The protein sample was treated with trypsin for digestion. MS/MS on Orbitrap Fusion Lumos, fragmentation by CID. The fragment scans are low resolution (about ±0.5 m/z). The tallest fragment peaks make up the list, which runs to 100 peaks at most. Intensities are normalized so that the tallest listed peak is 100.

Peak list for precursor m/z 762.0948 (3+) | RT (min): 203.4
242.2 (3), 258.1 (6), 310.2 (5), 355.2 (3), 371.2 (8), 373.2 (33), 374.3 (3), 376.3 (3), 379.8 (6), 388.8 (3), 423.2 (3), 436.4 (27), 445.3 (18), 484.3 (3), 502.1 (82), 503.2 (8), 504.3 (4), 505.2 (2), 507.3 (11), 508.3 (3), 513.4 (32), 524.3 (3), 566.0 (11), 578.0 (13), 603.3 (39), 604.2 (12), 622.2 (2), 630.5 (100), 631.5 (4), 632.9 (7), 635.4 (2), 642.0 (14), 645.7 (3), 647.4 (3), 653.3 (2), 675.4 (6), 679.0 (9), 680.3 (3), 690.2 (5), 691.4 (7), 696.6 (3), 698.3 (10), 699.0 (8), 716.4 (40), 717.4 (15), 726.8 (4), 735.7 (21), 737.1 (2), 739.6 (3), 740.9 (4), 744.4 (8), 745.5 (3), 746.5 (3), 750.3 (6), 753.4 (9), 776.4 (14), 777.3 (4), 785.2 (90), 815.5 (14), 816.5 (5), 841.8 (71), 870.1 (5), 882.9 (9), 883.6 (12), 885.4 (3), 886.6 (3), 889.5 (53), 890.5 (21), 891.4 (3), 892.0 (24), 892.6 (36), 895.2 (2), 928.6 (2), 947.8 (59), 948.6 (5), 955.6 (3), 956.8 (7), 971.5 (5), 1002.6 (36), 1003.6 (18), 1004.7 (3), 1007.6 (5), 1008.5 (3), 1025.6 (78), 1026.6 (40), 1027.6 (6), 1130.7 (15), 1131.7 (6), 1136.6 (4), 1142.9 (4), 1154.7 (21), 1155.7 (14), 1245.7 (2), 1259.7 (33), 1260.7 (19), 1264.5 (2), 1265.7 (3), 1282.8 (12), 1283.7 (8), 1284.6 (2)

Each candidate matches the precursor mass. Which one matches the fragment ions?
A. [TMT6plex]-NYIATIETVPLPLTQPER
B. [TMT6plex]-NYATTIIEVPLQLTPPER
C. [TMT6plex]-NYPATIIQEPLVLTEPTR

C. The number of matched b and y ions is 7 for A, 7 for B and 21 for C.

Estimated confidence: confident
Annotated peaks: 373.2 = y3 | 603.3 = y5 | 716.4 = y6 | 815.5 = y7 | 928.6 = y8 | 1025.6 = y9 | 513.4 = y9^2+ | 1154.7 = y10 | 578.0 = y10^2+ | 1282.8 = y11 | 642.0 = y11^2+ | 507.3 = b2 | 675.4 = b4 | 776.4 = b5 | 445.3 = b6^2+ | 1002.6 = b7 | 1130.7 = b8 | 566.0 = b8^2+ | 1259.7 = b9 | 630.5 = b9^2+ | 679.0 = b10^2+ | 735.7 = b11^2+ | 785.2 = b12^2+ | 841.8 = b13^2+ | 892.0 = b14^2+ | 355.2 = y3-18 | 484.3 = y4-18 | 1007.6 = y9-18 | 1265.7 = y11-17 | 882.9 = b14-18^2+ | 947.8 = b15-18^2+ | 502.1 = y4 or b7^2+ | 698.3 = y12^2+ or y6-18 | 889.5 = b6 or y16^2+ | 374.3 = y3 isotope | 508.3 = b2 isotope | 604.2 = y5 isotope | 717.4 = y6 isotope | 777.3 = b5 isotope | 816.5 = y7 isotope | 1003.6 = b7 isotope | 1008.5 = y9-18 isotope | 1026.6 = y9 isotope | 1131.7 = b8 isotope | 1155.7 = y10 isotope | 1260.7 = b9 isotope | 1283.7 = y11 isotope